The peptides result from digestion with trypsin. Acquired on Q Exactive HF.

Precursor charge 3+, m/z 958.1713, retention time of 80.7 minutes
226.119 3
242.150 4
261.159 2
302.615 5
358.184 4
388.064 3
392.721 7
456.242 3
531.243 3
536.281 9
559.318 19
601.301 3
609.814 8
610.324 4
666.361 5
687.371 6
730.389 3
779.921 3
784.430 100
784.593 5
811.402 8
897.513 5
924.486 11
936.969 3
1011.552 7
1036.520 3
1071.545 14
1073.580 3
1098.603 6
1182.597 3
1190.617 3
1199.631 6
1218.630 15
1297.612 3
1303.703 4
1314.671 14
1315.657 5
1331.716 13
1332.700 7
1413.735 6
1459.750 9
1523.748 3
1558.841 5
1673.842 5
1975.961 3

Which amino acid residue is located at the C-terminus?
Arginine (R)

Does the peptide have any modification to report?
No, nothing to report.

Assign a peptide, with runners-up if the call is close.
NSRPLNEIFFLQVDTSNIPGAPSLSR (99%)

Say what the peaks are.
226.12 internal PGA, 242.15 internal LQ, 261.16 internal IF, 358.18 b3, 392.72 y8^2, 456.24 internal LQVD, 536.28 b9^2, 559.32 y5, 601.30 b10-17^2, 609.81 b10^2, 666.36 b11^2, 687.37 y7, 730.39 b12^2, 779.92 b13^2, 784.43 y8, 811.40 b7, 897.51 y9, 924.49 b8, 1011.55 y10, 1036.52 b18-17^2, 1071.55 b9, 1098.60 y11, 1182.60 y12-17, 1199.63 y12, 1218.63 b10, 1314.67 y13, 1331.72 b11, 1413.74 y14, 1459.75 b12, 1558.84 b13, 1673.84 b14, 1975.96 b17

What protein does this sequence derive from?
Uncharacterized protein (ASPBRDRAFT_123856, A0A1L9UM59), residues 11 to 36.

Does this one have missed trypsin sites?
Missed sites: 0.